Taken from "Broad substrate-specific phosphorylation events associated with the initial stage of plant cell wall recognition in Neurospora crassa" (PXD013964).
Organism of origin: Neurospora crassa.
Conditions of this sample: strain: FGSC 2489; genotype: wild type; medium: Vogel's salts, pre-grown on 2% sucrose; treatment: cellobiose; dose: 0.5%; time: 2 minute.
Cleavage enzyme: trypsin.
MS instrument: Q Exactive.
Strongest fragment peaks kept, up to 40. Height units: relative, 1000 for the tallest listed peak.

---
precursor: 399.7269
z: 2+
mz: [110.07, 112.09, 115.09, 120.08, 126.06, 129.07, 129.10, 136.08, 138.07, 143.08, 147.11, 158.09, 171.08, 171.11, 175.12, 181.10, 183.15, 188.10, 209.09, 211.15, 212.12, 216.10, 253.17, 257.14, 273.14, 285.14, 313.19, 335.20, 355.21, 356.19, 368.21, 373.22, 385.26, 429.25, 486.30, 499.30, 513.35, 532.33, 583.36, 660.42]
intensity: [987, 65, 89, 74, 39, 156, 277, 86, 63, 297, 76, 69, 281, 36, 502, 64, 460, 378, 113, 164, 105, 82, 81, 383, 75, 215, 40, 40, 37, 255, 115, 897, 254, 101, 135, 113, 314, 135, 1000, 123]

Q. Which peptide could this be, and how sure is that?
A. NTPIPTR
Assignment confidence: 90%
Other candidates: nothing close

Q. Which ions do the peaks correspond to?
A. 583.36 (y5) | 373.22 (y3) | 175.12 (y1) | 188.10 (a2) | 356.19 (y3-NH3) | 486.30 (y4) | 216.10 (b2) | 158.09 (y1-NH3) | 112.09 (Imm-R-NH3) | 355.21 (y3-H2O)